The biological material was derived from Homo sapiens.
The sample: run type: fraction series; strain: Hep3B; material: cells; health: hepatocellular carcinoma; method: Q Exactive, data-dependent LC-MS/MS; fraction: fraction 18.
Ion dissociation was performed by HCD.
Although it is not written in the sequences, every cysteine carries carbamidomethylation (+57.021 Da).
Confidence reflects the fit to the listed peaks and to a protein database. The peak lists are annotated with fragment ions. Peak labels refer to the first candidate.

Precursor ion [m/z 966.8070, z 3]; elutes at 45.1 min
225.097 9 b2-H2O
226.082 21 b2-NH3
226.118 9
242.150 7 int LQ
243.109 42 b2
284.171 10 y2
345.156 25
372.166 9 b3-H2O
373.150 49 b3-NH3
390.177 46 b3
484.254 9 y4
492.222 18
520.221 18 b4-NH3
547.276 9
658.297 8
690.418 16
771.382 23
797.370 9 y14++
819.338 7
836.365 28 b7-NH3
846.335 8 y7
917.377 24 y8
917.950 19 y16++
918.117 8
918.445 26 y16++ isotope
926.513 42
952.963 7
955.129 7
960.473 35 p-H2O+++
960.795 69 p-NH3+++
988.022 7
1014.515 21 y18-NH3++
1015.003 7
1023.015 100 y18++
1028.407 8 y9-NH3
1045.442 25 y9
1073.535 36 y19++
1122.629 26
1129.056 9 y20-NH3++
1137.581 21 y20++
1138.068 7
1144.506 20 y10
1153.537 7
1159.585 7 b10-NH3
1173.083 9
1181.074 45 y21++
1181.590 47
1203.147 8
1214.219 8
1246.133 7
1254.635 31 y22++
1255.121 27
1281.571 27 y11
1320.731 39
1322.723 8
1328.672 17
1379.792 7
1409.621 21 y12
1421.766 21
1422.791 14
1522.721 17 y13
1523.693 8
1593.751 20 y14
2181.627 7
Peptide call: QNFFSQTPILQALQHVQASCDEAHK with an M+1 precursor [very likely, 90%]
Modifications: only the fixed ones
Chemical formula: C126H193N37O40S
Theoretical neutral mass: 2896.3926 Da
Share of listed intensity explained: 65%
Bond coverage: 17 of 24
Protein: Integrator complex subunit 3 (INTS3, Q68E01)
Protein positions: 940-964
Neutral mass: 2897.399 Da (M+1 peak)